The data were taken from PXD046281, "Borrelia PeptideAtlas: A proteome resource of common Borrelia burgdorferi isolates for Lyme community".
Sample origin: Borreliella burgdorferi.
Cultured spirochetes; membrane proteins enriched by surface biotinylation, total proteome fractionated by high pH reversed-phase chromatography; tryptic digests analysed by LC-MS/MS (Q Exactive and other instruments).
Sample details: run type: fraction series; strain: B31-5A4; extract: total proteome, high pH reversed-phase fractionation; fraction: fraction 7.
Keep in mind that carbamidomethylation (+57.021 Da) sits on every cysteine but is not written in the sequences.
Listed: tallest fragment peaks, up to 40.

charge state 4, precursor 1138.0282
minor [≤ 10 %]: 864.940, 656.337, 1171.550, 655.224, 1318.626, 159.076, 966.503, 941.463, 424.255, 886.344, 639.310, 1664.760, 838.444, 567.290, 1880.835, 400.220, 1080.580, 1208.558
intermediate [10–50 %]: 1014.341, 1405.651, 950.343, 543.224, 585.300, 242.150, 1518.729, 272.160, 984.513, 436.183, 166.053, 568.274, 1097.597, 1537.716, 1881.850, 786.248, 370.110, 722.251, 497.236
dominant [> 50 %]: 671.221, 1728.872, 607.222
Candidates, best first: unassigned
Precursor neutral mass: 4548.084 Da